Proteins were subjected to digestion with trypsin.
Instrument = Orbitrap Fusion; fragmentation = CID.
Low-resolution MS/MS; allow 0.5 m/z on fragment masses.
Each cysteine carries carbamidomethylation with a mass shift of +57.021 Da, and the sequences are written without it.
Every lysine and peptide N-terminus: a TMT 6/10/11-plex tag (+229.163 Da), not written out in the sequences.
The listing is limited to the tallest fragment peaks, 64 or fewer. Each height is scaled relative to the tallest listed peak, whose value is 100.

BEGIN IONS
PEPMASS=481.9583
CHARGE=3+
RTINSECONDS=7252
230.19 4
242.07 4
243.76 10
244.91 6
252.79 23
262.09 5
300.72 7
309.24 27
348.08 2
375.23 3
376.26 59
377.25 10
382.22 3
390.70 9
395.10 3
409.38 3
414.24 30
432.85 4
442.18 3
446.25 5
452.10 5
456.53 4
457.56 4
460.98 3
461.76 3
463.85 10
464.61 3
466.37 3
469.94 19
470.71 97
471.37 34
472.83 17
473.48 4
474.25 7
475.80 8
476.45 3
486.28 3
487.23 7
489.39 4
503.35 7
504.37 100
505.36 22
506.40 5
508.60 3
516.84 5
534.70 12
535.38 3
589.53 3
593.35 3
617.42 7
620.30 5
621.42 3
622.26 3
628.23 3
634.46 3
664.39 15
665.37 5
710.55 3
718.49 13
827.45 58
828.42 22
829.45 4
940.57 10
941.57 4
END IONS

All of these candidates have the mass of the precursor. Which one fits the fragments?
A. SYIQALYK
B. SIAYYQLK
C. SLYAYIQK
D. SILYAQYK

Answer C: SLYAYIQK.

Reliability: almost certain, 98%
Peak identities: 376.26 [y1]; 504.37 [y2]; 252.79 [y2++]; 617.42 [y3]; 309.24 [y3++]; 390.70 [y4++]; 593.35 [b3]; 664.39 [b4]; 827.45 [b5]; 414.24 [b5++]; 940.57 [b6]; 470.71 [b6++]; 534.70 [b7++]; 486.28 [y2-H2O]; 377.25 [y1 13C]; 505.36 [y2 13C]; 665.37 [b4 13C]; 828.42 [b5 13C]; 941.57 [b6 13C]